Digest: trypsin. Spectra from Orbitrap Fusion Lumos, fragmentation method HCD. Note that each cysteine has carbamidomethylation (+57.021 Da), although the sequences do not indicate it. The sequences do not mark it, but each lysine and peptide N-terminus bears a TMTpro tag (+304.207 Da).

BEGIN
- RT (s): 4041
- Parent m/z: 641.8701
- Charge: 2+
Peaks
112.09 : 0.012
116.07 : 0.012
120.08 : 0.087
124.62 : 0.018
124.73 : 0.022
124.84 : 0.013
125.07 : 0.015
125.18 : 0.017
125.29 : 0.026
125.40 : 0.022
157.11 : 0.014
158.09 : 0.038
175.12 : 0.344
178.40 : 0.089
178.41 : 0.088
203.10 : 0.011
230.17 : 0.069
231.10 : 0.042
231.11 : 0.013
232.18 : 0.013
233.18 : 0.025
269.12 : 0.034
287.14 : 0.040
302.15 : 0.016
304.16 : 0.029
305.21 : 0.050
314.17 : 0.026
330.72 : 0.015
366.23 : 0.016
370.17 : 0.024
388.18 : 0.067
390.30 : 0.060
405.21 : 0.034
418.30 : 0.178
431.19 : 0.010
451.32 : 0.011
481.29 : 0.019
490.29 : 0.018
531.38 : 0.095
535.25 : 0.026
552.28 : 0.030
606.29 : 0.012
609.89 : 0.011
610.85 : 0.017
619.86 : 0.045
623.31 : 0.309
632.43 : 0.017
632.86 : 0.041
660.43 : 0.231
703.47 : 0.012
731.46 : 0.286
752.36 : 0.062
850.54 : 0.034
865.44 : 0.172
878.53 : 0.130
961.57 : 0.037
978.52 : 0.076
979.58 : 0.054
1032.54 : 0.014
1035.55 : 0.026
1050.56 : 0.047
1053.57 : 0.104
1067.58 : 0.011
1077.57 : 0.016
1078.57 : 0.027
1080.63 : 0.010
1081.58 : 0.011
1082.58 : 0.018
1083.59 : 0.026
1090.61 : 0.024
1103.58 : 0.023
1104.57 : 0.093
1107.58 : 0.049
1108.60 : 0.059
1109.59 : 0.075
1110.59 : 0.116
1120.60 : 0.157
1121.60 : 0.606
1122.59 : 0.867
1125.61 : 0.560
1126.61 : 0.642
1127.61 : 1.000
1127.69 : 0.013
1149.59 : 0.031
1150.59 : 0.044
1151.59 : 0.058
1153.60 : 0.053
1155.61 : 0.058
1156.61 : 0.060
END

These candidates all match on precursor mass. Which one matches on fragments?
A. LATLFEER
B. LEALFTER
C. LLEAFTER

Option: C; peptide: LLEAFTER.

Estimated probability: 99%
Peak assignments: 112.09 = R-NH3 immonium, 120.08 = F immonium, 157.11 = y1-H2O, 158.09 = y1-NH3, 175.12 = y1, 287.14 = y2-NH3, 304.16 = y2, 305.21 = tag ion, 314.17 = int(LEA), 388.18 = y3-NH3, 390.30 = a1, 405.21 = y3, 418.30 = b1, 531.38 = b2, 535.25 = y4-NH3, 552.28 = y4, 606.29 = y5-NH3, 623.31 = y5, 632.43 = a3, 632.86 = p-H2O++, 660.43 = b3, 703.47 = a4, 731.46 = b4, 752.36 = y6, 850.54 = a5, 865.44 = y7, 878.53 = b5, 961.57 = b6-H2O, 979.58 = b6, 1090.61 = b7-H2O